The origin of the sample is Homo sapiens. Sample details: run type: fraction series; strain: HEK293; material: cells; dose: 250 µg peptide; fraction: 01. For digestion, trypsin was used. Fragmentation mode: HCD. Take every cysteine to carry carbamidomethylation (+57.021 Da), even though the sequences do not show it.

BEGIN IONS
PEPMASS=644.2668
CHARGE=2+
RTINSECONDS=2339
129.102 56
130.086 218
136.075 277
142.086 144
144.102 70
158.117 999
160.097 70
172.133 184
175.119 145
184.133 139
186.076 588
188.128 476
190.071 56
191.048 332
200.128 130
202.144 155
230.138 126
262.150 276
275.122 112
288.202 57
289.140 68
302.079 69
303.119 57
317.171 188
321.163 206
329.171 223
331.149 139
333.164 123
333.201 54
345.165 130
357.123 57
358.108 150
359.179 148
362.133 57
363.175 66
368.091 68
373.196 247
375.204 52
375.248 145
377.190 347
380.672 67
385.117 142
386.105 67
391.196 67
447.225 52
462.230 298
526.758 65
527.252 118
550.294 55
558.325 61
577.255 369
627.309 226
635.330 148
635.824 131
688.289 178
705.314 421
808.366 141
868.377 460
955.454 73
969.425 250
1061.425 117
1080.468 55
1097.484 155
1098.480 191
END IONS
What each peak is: 175.119 = y1 | 262.150 = y2 | 391.196 = y3 | 462.230 = y4 | 577.255 = y5 | 705.314 = y6 | 868.377 = y7 | 969.425 = y8 | 1097.484 = y9 | 191.048 = b1 | 688.289 = y6-NH3 | 302.079 = b2-NH3 | 136.075 = immonium Y | 1098.480 = y9+i
Putative IDs:
- [+43.0058]-M[+15.9949]QTYQDAESR: near certain
Mods: carbamylation on the N-terminus and oxidation on M1
Chemical formula: C50H78N16O22S
Cleavages seen: 9 of 9
From protein: 5'-nucleotidase domain-containing protein 2 (NT5DC2, Q9H857)
Location: 411-420
Organism: Homo sapiens
Observed mass: 1286.519 Da